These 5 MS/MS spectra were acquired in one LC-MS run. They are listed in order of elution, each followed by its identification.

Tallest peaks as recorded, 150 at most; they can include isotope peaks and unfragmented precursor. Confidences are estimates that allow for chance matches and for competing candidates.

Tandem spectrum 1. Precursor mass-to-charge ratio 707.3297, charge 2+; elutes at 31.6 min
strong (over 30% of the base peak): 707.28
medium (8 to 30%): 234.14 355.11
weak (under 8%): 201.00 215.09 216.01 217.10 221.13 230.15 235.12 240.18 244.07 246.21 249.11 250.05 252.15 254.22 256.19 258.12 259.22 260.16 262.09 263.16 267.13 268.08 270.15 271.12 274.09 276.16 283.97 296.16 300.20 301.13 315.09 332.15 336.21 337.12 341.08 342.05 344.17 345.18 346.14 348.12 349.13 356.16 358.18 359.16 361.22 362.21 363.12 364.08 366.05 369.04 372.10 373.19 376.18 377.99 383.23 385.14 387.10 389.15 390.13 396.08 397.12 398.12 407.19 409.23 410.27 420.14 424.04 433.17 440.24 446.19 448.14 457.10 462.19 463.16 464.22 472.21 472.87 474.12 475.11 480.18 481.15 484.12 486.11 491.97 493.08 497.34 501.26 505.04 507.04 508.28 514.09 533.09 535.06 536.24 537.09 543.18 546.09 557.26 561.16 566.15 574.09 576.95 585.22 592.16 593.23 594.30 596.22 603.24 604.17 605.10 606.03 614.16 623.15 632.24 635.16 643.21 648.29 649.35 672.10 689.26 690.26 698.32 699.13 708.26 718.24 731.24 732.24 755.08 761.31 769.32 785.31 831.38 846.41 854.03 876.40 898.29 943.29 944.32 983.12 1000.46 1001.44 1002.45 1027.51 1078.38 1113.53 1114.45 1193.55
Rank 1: GYDSDDISVVTSR
Est. probability: 0.90
Close rivals: none
Calculated monoisotopic mass: 1412.6420 Da; Protein match: Stress response protein YsnF (ysnF, P94560); Stretches of unproven order: G1-Y2, S4-D5, S12-R13
Interpreted peaks:
- y2, 262.09
- y3, 363.12
- y4, 462.19
- y5, 561.16
- y6, 648.29
- y7, 761.31
- y8, 876.40
- y10, 1078.38
- y11, 1193.55
- b2, 221.13
- b3, 336.21
- b6-18, 635.16
- parent-18^2+, 698.32
- y6 isotope, 649.35

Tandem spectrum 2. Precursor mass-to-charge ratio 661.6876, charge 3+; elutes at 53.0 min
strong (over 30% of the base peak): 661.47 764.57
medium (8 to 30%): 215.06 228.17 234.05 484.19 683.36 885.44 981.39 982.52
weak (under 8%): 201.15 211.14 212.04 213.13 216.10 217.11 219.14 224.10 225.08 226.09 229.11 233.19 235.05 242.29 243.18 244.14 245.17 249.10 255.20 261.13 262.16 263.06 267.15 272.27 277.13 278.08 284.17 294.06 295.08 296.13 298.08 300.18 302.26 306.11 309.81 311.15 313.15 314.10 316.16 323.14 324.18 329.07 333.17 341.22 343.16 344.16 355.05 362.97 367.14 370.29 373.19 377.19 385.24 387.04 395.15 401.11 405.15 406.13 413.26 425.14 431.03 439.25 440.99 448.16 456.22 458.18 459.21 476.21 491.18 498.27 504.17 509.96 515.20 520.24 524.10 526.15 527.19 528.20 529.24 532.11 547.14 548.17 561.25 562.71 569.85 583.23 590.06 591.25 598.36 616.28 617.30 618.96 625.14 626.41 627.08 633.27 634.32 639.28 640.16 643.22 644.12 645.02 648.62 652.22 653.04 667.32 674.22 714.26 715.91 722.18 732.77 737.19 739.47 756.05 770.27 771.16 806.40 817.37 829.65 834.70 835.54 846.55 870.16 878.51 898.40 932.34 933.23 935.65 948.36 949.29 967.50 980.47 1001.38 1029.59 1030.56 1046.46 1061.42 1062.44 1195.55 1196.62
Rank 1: LNLDPPKTWDELIDVSK
Est. probability: 0.99
Close rivals: none
Calculated monoisotopic mass: 1982.0361 Da; Protein match: Uncharacterized ABC transporter extracellular-binding protein YurO (yurO, O32156); Stretches of unproven order: L1-N2, P5-L12, S16-K17
Interpreted peaks:
- y2, 234.05
- y3, 333.17
- y4, 448.16
- y5, 561.25
- y13^2+, 764.57
- b2, 228.17
- b3, 341.22
- b4, 456.22
- b2-17, 211.14
- b3-18, 323.14
- a3, 313.15

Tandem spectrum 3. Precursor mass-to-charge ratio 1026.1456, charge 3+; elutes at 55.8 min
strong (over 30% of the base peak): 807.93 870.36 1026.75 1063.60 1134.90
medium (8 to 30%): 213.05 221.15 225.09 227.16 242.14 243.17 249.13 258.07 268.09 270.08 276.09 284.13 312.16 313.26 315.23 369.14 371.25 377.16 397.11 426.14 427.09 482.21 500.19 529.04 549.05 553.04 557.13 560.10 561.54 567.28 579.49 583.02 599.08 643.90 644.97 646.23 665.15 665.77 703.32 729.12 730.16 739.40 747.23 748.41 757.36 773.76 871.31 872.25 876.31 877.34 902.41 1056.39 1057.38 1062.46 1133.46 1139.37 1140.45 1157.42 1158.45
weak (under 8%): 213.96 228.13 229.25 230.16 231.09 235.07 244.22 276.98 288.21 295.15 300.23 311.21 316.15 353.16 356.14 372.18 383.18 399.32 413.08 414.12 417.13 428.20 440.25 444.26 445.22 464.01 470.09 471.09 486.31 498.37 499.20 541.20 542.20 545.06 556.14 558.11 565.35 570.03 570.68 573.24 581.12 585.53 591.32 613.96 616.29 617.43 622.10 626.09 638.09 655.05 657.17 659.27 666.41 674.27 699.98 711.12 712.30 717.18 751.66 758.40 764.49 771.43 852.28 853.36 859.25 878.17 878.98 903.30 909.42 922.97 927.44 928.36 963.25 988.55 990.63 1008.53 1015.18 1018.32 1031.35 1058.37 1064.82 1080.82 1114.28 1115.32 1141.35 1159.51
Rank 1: DSGHC(cam)SLLGETFQISDPVAWETFQSHK
Est. probability: 0.99
Close rivals: none
Calculated monoisotopic mass: 3075.4032 Da; Protein match: Putative toxin YopC (yopC, O31935); Stretches of unproven order: D1-H4, S6-L8, F12-P17, H26-K27
Interpreted peaks:
- y2, 284.13
- y3, 371.25
- y4, 499.20
- y5, 646.23
- y6, 747.23
- y7, 876.31
- y8, 1062.46
- y9, 1133.46
- b4, 397.11
- b5, 557.13
- b8, 870.36
- b9, 927.44
- b10, 1056.39
- b11, 1157.42
- b17^2+, 922.97
- y3-18, 353.16
- y4-17, 482.21
- b8-18, 852.28
- b7 or y13-18^2+, 757.36
- b8 isotope, 871.31

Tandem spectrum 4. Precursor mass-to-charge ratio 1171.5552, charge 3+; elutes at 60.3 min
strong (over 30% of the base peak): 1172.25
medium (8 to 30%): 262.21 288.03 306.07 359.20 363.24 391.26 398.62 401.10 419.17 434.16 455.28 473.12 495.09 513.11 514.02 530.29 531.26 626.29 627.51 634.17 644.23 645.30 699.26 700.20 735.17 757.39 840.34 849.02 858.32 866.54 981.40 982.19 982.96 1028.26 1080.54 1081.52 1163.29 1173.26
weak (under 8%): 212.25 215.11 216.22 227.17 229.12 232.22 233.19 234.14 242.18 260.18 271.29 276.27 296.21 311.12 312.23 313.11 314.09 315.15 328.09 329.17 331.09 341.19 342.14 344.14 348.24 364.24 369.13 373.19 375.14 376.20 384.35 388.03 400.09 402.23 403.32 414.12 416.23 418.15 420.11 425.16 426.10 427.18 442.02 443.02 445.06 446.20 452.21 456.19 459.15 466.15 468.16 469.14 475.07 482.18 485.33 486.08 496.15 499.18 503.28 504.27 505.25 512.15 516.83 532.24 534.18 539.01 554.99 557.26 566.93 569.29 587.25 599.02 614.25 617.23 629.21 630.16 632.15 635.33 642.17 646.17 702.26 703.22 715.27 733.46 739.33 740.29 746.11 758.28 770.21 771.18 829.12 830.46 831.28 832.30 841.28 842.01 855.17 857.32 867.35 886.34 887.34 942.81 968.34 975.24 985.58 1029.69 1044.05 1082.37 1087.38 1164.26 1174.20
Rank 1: DSGASLLLTQPGC(cam)SAPNFSGETLEVDMTSLASEK
Est. probability: 0.90
Close rivals: none
Calculated monoisotopic mass: 3511.6334 Da; Protein match: Plipastatin synthase subunit A (ppsA, P39845); Stretches of unproven order: D1-G3, Q10-A15, P16-E24, S29-L30, E33-K34
Interpreted peaks:
- y2, 276.27
- y3, 363.24
- y4, 434.16
- y6, 634.17
- y7, 735.17
- y8, 866.54
- y9, 981.40
- y10, 1080.54
- y19^2+, 1028.26
- b3, 260.18
- b4, 331.09
- b5, 418.15
- b6, 531.26
- b7, 644.23
- b8, 757.39
- b9, 858.32
- y3 isotope, 364.24
- b6 isotope, 532.24
- b8 isotope, 758.28
- y8 isotope, 867.35

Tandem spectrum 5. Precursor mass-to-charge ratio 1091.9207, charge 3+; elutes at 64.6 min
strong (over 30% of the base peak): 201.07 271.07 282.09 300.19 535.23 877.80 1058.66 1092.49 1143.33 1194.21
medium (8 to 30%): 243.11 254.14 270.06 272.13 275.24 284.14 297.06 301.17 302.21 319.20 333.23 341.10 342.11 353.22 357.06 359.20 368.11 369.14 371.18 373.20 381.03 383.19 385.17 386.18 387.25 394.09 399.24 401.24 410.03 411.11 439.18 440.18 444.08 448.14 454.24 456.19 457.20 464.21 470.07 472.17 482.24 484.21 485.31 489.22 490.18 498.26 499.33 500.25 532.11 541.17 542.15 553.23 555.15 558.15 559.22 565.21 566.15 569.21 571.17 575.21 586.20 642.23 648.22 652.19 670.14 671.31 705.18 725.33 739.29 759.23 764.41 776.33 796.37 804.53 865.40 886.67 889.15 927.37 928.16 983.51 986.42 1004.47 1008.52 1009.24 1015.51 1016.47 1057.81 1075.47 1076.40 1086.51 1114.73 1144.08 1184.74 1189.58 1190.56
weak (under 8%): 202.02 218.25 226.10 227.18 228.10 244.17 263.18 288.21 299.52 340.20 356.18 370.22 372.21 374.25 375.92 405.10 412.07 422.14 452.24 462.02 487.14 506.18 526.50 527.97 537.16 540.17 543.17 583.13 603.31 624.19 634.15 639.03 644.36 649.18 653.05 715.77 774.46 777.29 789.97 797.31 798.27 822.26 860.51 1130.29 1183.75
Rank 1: EAVVTTSSLTGIVYVPEHFIDEIRNEVKK
Est. probability: 0.99
Close rivals: none
Calculated monoisotopic mass: 3272.7293 Da; Protein match: Universal stress protein YxiE (yxiE, P42297); Stretches of unproven order: E1-A2, T6-T10, I12-V13, Y14-V15, P16-D21, E22-V27
Interpreted peaks:
- y2, 275.24
- y8, 1015.51
- y14^2+, 877.80
- y16^2+, 1008.52
- y18^2+, 1114.73
- y19^2+, 1143.33
- b2, 201.07
- b3, 300.19
- b4, 399.24
- b5, 500.25
- b21^2+, 1130.29
- b3-18, 282.09
- y7 or b24^3+, 886.67
- y8 isotope, 1016.47

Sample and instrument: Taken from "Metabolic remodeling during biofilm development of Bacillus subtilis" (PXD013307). Sampled organism(s): Bacillus subtilis subsp. subtilis NCIB 3610 = ATCC 6051 = DSM 10. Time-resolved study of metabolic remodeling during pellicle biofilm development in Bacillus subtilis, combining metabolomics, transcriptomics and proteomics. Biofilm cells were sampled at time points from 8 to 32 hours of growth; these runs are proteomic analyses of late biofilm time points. Digestion protease: trypsin. The fragmentation method was HCD. The fragment scans are low resolution (about ±0.5 m/z).